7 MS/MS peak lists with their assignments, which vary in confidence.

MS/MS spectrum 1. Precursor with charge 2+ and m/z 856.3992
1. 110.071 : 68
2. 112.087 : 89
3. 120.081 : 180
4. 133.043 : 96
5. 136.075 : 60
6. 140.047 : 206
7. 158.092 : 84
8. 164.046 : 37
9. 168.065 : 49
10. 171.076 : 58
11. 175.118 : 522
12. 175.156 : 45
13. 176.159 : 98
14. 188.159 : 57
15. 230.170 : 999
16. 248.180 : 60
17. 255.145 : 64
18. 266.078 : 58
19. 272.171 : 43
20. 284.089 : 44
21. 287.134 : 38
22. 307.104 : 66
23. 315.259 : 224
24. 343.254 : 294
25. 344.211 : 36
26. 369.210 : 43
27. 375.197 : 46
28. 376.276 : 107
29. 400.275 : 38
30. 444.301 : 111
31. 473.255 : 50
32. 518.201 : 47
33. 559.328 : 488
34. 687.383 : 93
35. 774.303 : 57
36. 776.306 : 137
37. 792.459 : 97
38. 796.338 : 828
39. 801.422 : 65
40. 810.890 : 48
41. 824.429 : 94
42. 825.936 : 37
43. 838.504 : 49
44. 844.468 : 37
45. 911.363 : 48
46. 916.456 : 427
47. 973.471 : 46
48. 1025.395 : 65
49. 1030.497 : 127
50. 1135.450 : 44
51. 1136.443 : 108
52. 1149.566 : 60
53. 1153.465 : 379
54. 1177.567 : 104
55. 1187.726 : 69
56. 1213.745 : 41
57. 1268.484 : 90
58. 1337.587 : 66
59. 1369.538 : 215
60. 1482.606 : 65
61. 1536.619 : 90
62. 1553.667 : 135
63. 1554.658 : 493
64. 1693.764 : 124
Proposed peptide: [TMT6plex]-LTDQNDGGFC[Carbamidomethyl]AER - 99%
Molecular formula: C67[13C]4H111N20[15N]O26S; Mass error: +0.2 ppm; Backbone bonds with an ion: 11 of 12; Residues whose order the peaks leave open: A11-E12
Fragment ions: 112.087 immonium R-NH3; 120.081 immonium F; 133.043 immonium C(cam); 158.092 y_1-NH3; 175.118 y_1; 230.170 cleaved tag; 287.134 y_2-NH3; 315.259 a_1; 343.254 b_1; 375.197 y_3; 444.301 b_2; 518.201 y_4-NH3; 559.328 b_3; 687.383 b_4; 796.338 y_7; 801.422 b_5; 911.363 y_8; 916.456 b_6; 973.471 b_7; 1030.497 b_8; 1135.450 y_10-H2O; 1136.443 y_10-NH3; 1149.566 a_9; 1153.465 y_10; 1177.567 b_9; 1268.484 y_11; 1337.587 b_10; 1369.538 y_12

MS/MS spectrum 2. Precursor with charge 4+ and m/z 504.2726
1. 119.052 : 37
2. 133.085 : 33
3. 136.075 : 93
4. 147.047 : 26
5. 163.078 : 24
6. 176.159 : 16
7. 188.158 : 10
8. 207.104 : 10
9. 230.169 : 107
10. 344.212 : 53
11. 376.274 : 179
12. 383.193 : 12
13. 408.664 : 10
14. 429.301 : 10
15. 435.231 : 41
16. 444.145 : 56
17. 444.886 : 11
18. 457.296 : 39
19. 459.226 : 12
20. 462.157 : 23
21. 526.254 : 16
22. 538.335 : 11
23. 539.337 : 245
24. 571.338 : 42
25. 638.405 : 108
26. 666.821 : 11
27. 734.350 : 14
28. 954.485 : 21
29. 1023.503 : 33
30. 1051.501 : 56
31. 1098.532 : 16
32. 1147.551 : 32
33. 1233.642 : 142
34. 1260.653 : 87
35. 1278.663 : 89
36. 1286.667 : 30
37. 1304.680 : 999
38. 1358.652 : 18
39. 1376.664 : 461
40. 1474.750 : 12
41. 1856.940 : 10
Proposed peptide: [TMT6plex]-NLNINTNPLDVYK[TMT6plex], carrying a calcium ion in place of two protons (+37.947 Da) at an undetermined site - 90%
Fragment ions: 136.075 immonium Y; 230.169 cleaved tag; 344.212 b_1; 376.274 y_1; 429.301 a_2; 457.296 b_2; 539.337 y_2; 571.338 b_3; 638.405 y_3; 1098.532 y_7-NH3; 1358.652 b_10-H2O; 1376.664 b_10

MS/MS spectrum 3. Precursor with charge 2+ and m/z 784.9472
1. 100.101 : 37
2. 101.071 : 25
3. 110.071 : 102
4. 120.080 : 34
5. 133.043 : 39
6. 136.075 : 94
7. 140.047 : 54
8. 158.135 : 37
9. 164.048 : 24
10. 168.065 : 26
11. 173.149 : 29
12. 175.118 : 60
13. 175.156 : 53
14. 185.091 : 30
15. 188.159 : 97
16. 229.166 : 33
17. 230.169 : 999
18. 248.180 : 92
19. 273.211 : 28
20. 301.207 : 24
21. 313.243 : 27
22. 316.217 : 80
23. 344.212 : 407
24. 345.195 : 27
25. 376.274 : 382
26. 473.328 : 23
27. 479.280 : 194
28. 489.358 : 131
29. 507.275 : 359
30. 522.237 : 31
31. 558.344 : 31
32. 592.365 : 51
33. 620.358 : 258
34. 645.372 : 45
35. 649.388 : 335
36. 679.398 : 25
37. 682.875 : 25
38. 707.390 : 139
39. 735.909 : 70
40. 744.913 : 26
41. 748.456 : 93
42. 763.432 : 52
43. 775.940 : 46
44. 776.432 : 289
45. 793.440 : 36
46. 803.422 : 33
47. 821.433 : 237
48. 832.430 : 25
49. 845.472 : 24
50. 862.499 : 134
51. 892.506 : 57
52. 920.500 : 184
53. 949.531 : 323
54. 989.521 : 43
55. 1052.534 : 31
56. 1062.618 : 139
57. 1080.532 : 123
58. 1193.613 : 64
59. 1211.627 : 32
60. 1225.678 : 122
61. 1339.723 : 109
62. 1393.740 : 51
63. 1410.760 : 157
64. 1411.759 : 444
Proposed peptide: [TMT6plex]-NYIPQGW[Trp->Kynurenin]TK[TMT6plex] - 85%
Molecular formula: C67[13C]8H115N15[15N]2O19; Mass error: +2.2 ppm; Backbone bonds with an ion: 5 of 8; Residues whose order the peaks leave open: P4-Q5, G6-T8
Fragment ions: 101.071 immonium Q; 136.075 immonium Y; 230.169 cleaved tag; 316.217 a_1; 344.212 b_1; 376.274 y_1; 479.280 a_2; 507.275 b_2; 592.365 a_3; 620.358 b_3; 649.388 y_3-H2O; 707.390 y_4-NH3; 775.940 prec-H2O++; 776.432 prec-NH3++; 845.472 b_5; 949.531 y_6; 1062.618 y_7; 1193.613 b_8; 1225.678 y_8

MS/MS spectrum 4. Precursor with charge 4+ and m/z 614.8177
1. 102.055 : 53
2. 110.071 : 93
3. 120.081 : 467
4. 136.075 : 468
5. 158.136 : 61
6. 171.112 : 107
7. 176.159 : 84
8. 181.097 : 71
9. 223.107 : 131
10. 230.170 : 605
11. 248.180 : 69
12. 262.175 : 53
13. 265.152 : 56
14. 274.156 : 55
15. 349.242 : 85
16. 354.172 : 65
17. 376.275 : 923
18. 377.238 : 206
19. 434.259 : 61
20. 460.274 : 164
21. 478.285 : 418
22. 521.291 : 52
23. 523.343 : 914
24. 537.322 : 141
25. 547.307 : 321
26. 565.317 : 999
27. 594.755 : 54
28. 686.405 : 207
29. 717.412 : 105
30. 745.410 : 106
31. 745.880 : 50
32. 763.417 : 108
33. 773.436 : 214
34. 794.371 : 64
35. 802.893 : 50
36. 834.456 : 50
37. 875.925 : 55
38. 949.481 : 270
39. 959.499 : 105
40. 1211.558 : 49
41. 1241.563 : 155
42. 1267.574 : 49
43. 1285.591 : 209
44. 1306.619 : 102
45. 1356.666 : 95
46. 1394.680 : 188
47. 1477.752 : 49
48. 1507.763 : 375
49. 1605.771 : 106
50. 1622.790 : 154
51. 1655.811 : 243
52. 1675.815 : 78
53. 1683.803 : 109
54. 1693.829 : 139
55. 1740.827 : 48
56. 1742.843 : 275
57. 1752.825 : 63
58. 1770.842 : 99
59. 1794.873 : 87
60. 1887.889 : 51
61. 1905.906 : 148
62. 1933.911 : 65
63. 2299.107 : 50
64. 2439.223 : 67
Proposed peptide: not identified

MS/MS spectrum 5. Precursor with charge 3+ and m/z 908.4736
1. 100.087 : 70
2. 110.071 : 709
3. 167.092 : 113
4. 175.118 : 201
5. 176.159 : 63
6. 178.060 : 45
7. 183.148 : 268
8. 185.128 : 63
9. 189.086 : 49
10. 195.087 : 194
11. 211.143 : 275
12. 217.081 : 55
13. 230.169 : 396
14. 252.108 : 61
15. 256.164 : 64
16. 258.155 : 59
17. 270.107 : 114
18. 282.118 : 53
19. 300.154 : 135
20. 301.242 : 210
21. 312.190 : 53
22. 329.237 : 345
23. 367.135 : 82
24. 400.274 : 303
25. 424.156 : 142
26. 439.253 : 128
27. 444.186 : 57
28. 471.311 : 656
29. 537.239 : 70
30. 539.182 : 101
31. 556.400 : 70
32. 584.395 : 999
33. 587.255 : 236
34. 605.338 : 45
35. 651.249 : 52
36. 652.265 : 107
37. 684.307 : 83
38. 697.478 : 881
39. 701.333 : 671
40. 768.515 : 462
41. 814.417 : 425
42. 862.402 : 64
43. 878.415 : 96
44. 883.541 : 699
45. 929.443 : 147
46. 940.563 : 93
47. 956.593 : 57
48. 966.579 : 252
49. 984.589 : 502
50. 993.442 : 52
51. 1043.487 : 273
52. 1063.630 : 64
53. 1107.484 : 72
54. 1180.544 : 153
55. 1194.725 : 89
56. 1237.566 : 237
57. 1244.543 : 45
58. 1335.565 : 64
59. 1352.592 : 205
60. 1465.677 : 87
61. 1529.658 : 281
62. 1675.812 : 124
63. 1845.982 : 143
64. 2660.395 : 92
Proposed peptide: [TMT6plex]-VAAILADTPLIDGHNDIPW[Dioxidation]QM[Oxidation]R - 80%; alternatively [TMT6plex]-VAAILADTPLIDGHNDIP[Oxidation]W[Dioxidation]QMR - 5%
Localization is not certain.
Fragment ions for the first candidate: 110.071 immonium H; 167.092 int GH-CO; 175.118 y_1; 183.148 int PL-CO; 185.128 int AI; 189.086 int DT-CO; 195.087 int GH; 211.143 int PL; 217.081 int DT; 230.169 cleaved tag; 252.108 int HN; 256.164 int AAI; 258.155 y_2-CH4SO; 300.154 int LAD; 301.242 a_1; 312.190 int TPL; 329.237 b_1; 367.135 int HND; 400.274 b_2; 424.156 int DGHN; 439.253 int PLID; 444.186 int PW[Dioxidation]Q; 471.311 b_3; 556.400 a_4; 584.395 b_4; 651.249 y_4-NH3; 697.478 b_5; 701.333 y_5-CH4SO; 768.515 b_6; 814.417 y_6-CH4SO; 878.415 y_6; 883.541 b_7; 929.443 y_7-CH4SO; 956.593 a_8; 966.579 b_8-H2O; 984.589 b_8; 993.442 y_7; 1043.487 y_8-CH4SO; 1063.630 b_9-H2O; 1107.484 y_8; 1180.544 y_9-CH4SO; 1194.725 b_10; 1237.566 y_10-CH4SO; 1244.543 y_9; 1352.592 y_11-CH4SO; 1465.677 y_12-CH4SO; 1675.812 y_14-CH4SO; 1845.982 b_16

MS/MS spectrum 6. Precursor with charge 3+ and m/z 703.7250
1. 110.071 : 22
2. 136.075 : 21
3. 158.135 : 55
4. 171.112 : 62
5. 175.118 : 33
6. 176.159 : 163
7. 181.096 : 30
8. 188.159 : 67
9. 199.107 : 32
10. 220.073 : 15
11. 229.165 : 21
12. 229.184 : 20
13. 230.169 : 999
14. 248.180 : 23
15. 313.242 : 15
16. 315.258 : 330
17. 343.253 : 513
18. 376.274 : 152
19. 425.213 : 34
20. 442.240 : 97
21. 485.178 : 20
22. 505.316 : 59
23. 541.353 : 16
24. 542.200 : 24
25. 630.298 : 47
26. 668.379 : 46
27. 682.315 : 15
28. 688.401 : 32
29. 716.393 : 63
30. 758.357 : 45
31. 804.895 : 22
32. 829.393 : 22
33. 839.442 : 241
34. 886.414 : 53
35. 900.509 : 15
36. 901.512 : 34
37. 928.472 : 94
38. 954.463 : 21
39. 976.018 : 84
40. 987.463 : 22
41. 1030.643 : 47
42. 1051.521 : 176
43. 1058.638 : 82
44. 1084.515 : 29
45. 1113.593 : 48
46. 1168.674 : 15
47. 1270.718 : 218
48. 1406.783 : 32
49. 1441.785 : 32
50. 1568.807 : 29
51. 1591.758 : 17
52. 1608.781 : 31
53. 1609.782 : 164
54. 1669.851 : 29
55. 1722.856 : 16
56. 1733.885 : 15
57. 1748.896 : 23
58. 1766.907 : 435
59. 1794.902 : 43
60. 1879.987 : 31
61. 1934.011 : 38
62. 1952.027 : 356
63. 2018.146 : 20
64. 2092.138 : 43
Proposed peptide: [TMT6plex]-LPTC[Carbamidomethyl]K[TMT6plex]PDGNYEK[TMT6plex] - 99%
Molecular formula: C85[13C]12H156N19[15N]3O27S; Mass error: -0.6 ppm; Backbone bonds with an ion: 9 of 11; Residues whose order the peaks leave open: C4-K5, G8-N9
Fragment ions: 136.075 immonium Y; 171.112 int PT-CO; 181.096 int PT-H2O; 199.107 int PT; 230.169 cleaved tag; 315.258 a_1; 343.253 b_1; 376.274 y_1; 505.316 y_2; 541.353 b_3; 668.379 y_3; 716.393 int PTC[Carbamidomethyl]K[TMT6plex]; 839.442 y_5; 928.472 int PTC[Carbamidomethyl]K[TMT6plex]PD; 954.463 y_6; 1030.643 a_5; 1051.521 y_7; 1058.638 b_5; 1270.718 b_7; 1441.785 b_9; 1568.807 y_9; 1669.851 y_10; 1733.885 b_11; 1748.896 y_11-H2O; 1766.907 y_11

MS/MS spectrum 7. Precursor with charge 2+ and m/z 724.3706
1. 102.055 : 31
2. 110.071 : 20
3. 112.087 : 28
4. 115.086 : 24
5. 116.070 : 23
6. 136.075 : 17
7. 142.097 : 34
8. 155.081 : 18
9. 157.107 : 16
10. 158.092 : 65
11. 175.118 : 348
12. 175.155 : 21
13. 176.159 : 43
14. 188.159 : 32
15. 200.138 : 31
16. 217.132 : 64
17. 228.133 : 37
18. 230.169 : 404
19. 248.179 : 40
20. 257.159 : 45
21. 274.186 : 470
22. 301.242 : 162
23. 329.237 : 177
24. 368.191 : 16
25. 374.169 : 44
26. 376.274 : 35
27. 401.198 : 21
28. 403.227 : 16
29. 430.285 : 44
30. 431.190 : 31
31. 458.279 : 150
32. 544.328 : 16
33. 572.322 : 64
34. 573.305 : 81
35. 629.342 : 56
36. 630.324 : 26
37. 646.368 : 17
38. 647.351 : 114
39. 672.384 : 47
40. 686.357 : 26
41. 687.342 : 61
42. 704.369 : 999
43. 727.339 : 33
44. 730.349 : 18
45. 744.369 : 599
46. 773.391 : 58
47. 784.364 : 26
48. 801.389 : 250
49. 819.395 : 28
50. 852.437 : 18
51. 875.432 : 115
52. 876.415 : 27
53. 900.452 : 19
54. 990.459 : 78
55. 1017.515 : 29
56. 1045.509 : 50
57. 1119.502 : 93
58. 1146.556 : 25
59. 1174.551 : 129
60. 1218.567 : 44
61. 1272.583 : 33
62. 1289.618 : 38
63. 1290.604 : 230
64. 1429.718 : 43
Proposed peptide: [TMT6plex]-VENGN[Deamidated]GPFEVR - 99%
Molecular formula: C60[13C]4H99N16[15N]O21; Mass error: -2.7 ppm; Backbone bonds with an ion: 9 of 10; Residues whose order the peaks leave open: P7-F8
Fragment ions: 102.055 immonium E; 112.087 immonium R-NH3; 155.081 int GP; 157.107 y_1-H2O; 158.092 y_1-NH3; 175.118 y_1; 230.169 cleaved tag; 257.159 y_2-NH3; 274.186 y_2; 301.242 a_1; 329.237 b_1; 374.169 int PFE; 401.198 y_7-H2O++; 403.227 y_3; 430.285 a_2; 431.190 int GPFE; 458.279 b_2; 544.328 a_3; 572.322 b_3; 629.342 b_4; 630.324 y_5-NH3; 647.351 y_5; 686.357 y_6-H2O; 687.342 y_6-NH3; 704.369 y_6; 727.339 b_5-NH3; 744.369 b_5; 773.391 a_6; 784.364 b_6-NH3; 801.389 b_6; 819.395 y_7; 876.415 y_8; 990.459 y_9; 1017.515 a_8; 1045.509 b_8; 1119.502 y_10; 1146.556 a_9; 1174.551 b_9

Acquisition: Sample: Nematostella vectensis. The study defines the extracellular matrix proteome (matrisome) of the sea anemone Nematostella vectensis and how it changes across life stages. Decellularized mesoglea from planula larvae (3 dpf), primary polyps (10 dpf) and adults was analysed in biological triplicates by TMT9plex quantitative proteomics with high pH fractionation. Proteolysis: trypsin. Run on Q Exactive.